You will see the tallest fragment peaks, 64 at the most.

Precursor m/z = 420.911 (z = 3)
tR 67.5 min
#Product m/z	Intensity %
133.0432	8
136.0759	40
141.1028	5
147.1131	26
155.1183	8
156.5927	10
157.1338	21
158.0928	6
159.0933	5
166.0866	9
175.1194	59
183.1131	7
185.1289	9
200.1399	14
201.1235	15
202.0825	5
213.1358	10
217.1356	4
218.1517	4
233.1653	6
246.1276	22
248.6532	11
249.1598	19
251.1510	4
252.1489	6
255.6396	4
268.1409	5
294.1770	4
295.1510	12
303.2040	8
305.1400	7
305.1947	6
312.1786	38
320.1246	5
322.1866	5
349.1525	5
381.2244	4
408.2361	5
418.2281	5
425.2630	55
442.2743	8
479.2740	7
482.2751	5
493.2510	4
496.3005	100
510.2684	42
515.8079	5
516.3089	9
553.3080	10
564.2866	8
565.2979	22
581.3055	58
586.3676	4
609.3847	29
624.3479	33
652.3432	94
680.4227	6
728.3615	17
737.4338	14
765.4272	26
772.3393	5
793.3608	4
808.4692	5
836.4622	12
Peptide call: (-17.03)-QRLEAALALHR
Probability correct: 99%
Modified residues: cyclisation to pyroglutamate on the N-terminus
Elemental formula: C55H93N19O15
Bonds covered: 9 of 10
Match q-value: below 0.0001
Residues whose order the peaks leave open: Q1-R2
Fragment annotation: 156.5927 y2++, 157.1338 AL-CO internal, 158.0928 y1-NH3, 175.1194 y1, 185.1289 AL internal, 213.1358 y3++, 248.6532 y4++, 251.1510 LH internal, 255.6396 b4++, 268.1409 b2, 295.1510 y2-NH3, 305.1947 y5++, 312.1786 y2, 322.1866 ALH internal, 381.2244 b3, 408.2361 y3-NH3, 425.2630 y3, 479.2740 y4-NH3, 482.2751 a4, 496.3005 y4, 510.2684 b4, 553.3080 a5, 581.3055 b5, 609.3847 y5, 624.3479 a6, 652.3432 b6, 680.4227 y6, 737.4338 a7, 765.4272 b7, 808.4692 a8, 836.4622 b8

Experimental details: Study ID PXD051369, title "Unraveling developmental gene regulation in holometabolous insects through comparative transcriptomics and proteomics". Derived from Bombyx mori. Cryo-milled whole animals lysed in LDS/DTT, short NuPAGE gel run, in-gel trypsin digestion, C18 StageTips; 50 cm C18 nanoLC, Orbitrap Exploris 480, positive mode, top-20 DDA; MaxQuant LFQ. The peptides result from digestion with trypsin. The spectra come from Orbitrap Exploris 480, and fragmentation was by HCD.